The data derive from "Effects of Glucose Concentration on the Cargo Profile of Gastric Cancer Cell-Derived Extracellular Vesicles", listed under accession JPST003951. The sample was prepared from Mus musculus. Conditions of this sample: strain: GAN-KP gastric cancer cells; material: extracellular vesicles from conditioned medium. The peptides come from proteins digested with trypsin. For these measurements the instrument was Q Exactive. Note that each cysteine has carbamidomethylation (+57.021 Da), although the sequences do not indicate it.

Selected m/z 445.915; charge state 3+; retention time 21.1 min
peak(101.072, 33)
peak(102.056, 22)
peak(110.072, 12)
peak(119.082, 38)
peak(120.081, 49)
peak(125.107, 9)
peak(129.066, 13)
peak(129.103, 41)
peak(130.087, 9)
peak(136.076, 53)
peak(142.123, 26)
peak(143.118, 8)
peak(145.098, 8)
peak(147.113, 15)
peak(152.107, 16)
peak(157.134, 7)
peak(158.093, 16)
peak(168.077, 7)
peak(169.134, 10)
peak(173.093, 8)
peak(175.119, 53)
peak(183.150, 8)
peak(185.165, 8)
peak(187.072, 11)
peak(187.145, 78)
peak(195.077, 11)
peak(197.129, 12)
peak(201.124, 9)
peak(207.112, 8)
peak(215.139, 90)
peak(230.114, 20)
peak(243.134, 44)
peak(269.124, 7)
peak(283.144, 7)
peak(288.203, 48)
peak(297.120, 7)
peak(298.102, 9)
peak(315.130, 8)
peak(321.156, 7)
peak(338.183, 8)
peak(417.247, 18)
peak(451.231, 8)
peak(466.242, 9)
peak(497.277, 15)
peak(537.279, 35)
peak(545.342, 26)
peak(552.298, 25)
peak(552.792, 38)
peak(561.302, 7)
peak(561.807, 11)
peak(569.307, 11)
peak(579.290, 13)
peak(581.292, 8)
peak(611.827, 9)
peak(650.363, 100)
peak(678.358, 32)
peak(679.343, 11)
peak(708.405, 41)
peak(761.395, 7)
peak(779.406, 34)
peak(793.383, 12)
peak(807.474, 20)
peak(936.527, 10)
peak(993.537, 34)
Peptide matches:
1) LTQGEVYKELR	99%
Modifications: none
Chemical formula: C59H98N16O19
Calculated monoisotopic mass: 1334.7194 Da
Intensity explained: 52%
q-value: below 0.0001
Source protein: Fatty acid synthase (Fasn, P19096)
Residues: 986-996
Peak labels: 101.07 -> imm Q; 102.06 -> imm E; 136.08 -> imm Y; 158.09 -> y1-NH3; 175.12 -> y1; 187.07 -> int(GE); 187.15 -> a2; 197.13 -> b2-H2O; 215.14 -> b2; 230.11 -> int(TQ); 243.13 -> int(EL); 288.20 -> y2; 297.12 -> int(QGE-H2O); 315.13 -> int(QGE); 417.25 -> y3; 497.28 -> y8++; 545.34 -> y4; 552.30 -> y9-H2O++; 552.79 -> y9-NH3++; 561.30 -> y9++; 611.83 -> y10++; 708.41 -> y5; 807.47 -> y6; 993.54 -> y8